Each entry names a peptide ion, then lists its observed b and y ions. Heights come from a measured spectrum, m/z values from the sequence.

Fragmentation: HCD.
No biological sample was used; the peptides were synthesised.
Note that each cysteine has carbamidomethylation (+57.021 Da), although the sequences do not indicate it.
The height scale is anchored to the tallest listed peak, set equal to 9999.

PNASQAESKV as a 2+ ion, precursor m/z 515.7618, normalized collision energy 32
118.086 ... 800 y1
212.103 ... 9999 b2
246.181 ... 2700 y2
283.140 ... 5000 b3
333.213 ... 4299 y3
370.172 ... 1700 b4
457.222 ... 300 b9 2+
462.256 ... 1600 y4
498.231 ... 1800 b5
533.293 ... 2800 y5
569.268 ... 1700 b6
661.352 ... 1500 y6
698.310 ... 1899 b7
748.384 ... 4799 y7
785.342 ... 1200 b8
819.421 ... 6801 y8
913.437 ... 500 b9
933.464 ... 8500 y9

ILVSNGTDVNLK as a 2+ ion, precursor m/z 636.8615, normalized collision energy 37
147.113 ... 900 y1
227.175 ... 9999 b2
260.197 ... 900 y2
326.244 ... 400 b3
374.240 ... 3401 y3
473.308 ... 2400 y4
588.335 ... 1200 y5
689.383 ... 700 y6
746.404 ... 1999 y7
860.447 ... 1400 y8
947.479 ... 4399 y9
1046.548 ... 2400 y10
1159.632 ... 400 y11

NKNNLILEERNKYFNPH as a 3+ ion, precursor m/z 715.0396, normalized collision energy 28
156.077 ... 5263 y1
243.145 ... 2106 b2
253.130 ... 8422 y2
357.188 ... 1053 b3
367.172 ... 789 y3
471.231 ... 263 b4
514.241 ... 526 y4
538.275 ... 526 y8 2+
584.315 ... 789 b5
602.797 ... 2368 y9 2+
667.318 ... 1053 y10 2+
697.399 ... 789 b6
723.860 ... 2632 y11 2+
780.402 ... 3684 y12 2+
836.944 ... 1578 y13 2+
888.973 ... 789 b14 2+
893.965 ... 3947 y14 2+
945.995 ... 2106 b15 2+
950.987 ... 9999 y15 2+
994.521 ... 526 b16 2+

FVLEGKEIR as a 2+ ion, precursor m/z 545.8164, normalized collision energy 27
175.119 ... 600 y1
247.144 ... 6401 b2
288.203 ... 2600 y2
301.685 ... 200 y5 2+
360.228 ... 1300 b3
366.206 ... 500 y6 2+
417.246 ... 700 y3
422.748 ... 9999 y7 2+
472.282 ... 2700 y8 2+
489.271 ... 700 b4
602.362 ... 4599 y5
674.387 ... 200 b6
731.405 ... 4699 y6
803.430 ... 1200 b7
844.489 ... 9901 y7
916.514 ... 200 b8
943.557 ... 300 y8

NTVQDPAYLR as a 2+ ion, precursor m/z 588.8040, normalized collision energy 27
175.119 ... 500 y1
216.098 ... 3701 b2
288.203 ... 500 y2
310.182 ... 300 y5 2+
315.166 ... 1200 b3
431.725 ... 400 y7 2+
443.225 ... 200 b4
451.266 ... 400 y3
481.259 ... 300 y8 2+
522.303 ... 100 y4
558.252 ... 200 b5
619.356 ... 9999 y5
734.383 ... 4199 y6
862.442 ... 8100 y7
961.510 ... 4699 y8

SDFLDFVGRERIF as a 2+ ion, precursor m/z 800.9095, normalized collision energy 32
166.086 ... 300 y1
203.066 ... 500 b2
279.170 ... 200 y2
350.135 ... 1899 b3
389.222 ... 200 y6 2+
435.271 ... 800 y3
438.756 ... 900 y7 2+
463.219 ... 300 b4
512.290 ... 8500 y8 2+
564.314 ... 500 y4
569.804 ... 700 y9 2+
578.246 ... 600 b5
626.346 ... 1000 y10 2+
661.828 ... 2500 b11 2+
699.880 ... 9999 y11 2+
718.370 ... 400 b12 2+
725.314 ... 300 b6
757.394 ... 200 y12 2+
777.437 ... 200 y6
876.505 ... 100 y7
1023.573 ... 100 y8
1037.505 ... 200 b9
1138.600 ... 400 y9
1166.548 ... 300 b10

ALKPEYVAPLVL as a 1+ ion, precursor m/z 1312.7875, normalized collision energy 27
313.223 ... 100 b3
441.307 ... 900 y4
512.344 ... 500 y5
539.319 ... 400 b5
702.382 ... 1100 b6
774.476 ... 200 y7
801.451 ... 4199 b7
872.488 ... 9999 b8
969.540 ... 400 b9
1000.571 ... 1700 y9
1082.625 ... 1600 b10
1128.666 ... 600 y10
1181.693 ... 4599 b11

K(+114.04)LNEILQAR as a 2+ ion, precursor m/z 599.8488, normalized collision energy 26
175.119 ... 600 y1
246.156 ... 1300 y2
356.229 ... 2800 b2
374.215 ... 1899 y3
470.272 ... 1200 b3
487.299 ... 3100 y4
599.315 ... 5600 b4
712.399 ... 1600 b5
729.425 ... 1899 y6
825.483 ... 900 b6
843.468 ... 9999 y7
953.541 ... 500 b7
956.552 ... 1700 y8
1024.579 ... 400 b8

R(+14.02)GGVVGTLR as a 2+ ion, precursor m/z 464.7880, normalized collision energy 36
175.119 ... 9999 y1
242.156 ... 200 b5 2+
270.666 ... 300 b6 2+
288.203 ... 600 y2
321.190 ... 200 b7 2+
384.235 ... 1899 b4
389.251 ... 200 y3
446.272 ... 1400 y4
483.304 ... 1999 b5
540.325 ... 3601 b6
545.341 ... 1999 y5
641.373 ... 5097 b7
644.409 ... 600 y6
701.430 ... 2199 y7
754.457 ... 1800 b8
758.452 ... 6201 y8

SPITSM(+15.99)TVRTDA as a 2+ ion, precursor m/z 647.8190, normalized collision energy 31
185.092 ... 5000 b2
298.176 ... 1800 b3
399.224 ... 1300 b4
462.231 ... 1500 y4
604.303 ... 1500 y11 2+
662.347 ... 1999 y6
809.382 ... 1300 y7
833.407 ... 800 b8
896.414 ... 5200 y8
997.462 ... 9999 y9
1110.546 ... 3100 y10